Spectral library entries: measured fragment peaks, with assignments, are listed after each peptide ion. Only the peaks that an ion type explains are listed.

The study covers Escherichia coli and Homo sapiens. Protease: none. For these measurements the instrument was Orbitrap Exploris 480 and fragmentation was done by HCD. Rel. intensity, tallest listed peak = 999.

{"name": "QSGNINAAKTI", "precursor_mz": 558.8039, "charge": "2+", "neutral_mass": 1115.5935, "masses": [132.102,188.103,198.087,199.072,215.139,216.098,233.150,257.125,271.177,299.172,361.245,369.153,370.136,372.225,385.221,387.166,432.281,482.239,483.219,484.251,486.266,493.257,503.320,549.799,596.276,597.264,599.356,617.362,667.313,668.301,738.352,866.446,901.513,968.479,988.545], "heights": [218,360,266,272,264,302,999,305,158,178,706,174,804,143,141,173,308,175,739,538,235,119,367,626,217,137,226,759,532,668,946,611,376,128,321], "annotation": ["y1","a2","b2-H2O","b2-NH3","y2-H2O","b2","y2","int NAA","int AAK","int INA","y3","b4-H2O","b4-NH3","int AAKT","int NAAK","b4","y4","b5-H2O","b5-NH3","b10-H2O^2+","y10-NH3^2+","b10^2+","y5","precursor-H2O^2+","b6-H2O","b6-NH3","y6-H2O","y6","b7-H2O","b7-NH3","b8-H2O","b9-H2O","y9","b10-NH3","y10"]}
How sure: almost certain

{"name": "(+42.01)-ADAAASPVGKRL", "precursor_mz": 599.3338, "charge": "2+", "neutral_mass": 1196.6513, "masses": [114.055,143.082,159.076,169.134,186.124,187.071,197.129,229.082,230.114,258.109,272.124,288.203,300.119,329.145,335.224,353.147,371.156,378.740,382.245,405.255,414.262,416.297,440.776,442.194,449.776,473.322,476.292,476.777,485.300,511.213,529.230,533.797,534.294,572.394,590.329,652.416,669.441,738.471,739.452,756.473,809.502,810.490,827.510,880.531,898.547,952.560,969.581,1084.601], "heights": [65,27,36,13,21,56,13,392,22,59,217,42,999,21,89,23,711,91,12,26,69,16,19,230,105,113,16,27,127,11,26,31,31,45,66,39,847,17,31,791,59,32,921,25,552,13,93,41], "annotation": ["b1","int AA","int AS","int PV-CO","int GK","int DA","int PV","b2","int AAS","int DAA","a3","y2","b3","int DAAA","y6^2+","b4-H2O","b4","y7^2+","int PVGK","y8-H2O^2+","y8^2+","y3","y9-H2O^2+","b5","y9^2+","y4","y10-H2O^2+","y10-NH3^2+","y10^2+","b6-H2O","b6","y11-H2O^2+","y11-NH3^2+","y5","precursor-H2O^2+","y6-NH3","y6","y7-H2O","y7-NH3","y7","y8-H2O","y8-NH3","y8","y9-H2O","y9","y10-NH3","y10","y11"]}
How sure: almost certain

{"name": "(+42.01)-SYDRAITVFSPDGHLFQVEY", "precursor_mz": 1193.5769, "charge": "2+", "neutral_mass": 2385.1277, "masses": [110.071,120.081,136.076,200.139,228.135,229.118,276.134,293.114,308.173,375.204,389.219,407.168,410.191,488.291,504.247,538.251,564.240,607.283,618.247,635.275,667.321,685.321,720.369,748.363,794.874,842.405,849.412,851.416,920.487,924.951,948.479,979.975,980.473,988.980,992.487,1038.519,1067.552,1095.547,1103.046,1154.592,1164.571,1182.580,1204.564,1291.600,1394.663,1438.665,1451.685,1537.742,1560.749,1588.741,1638.791,1673.829,1701.831], "heights": [315,104,72,41,53,81,172,68,54,97,116,45,51,44,60,54,97,71,87,70,66,54,85,338,999,57,194,653,137,500,460,71,93,828,140,362,118,624,317,130,69,716,228,186,463,128,361,44,50,217,71,85,159], "annotation": ["immonium H","immonium F","immonium Y","int QV-CO","int QV","int VE","int FQ","b2","int GHL","int FQV","int LFQ","int PDGH","y3","int LFQV","int FQVE","y4","b4","a5","b5-NH3","b5","int PDGHLF","y5","a6","b6","b14^2+","b15-H2O^2+","b7","b15^2+","a8","b16^2+","b8","b17-H2O^2+","b17-NH3^2+","b17^2+","y8","b18^2+","a9","b9","b19^2+","a10","b10-H2O","b10","y10","y11","b12","y12","b13","y13","a14","b14","y14","a15","b15"]}
How sure: almost certain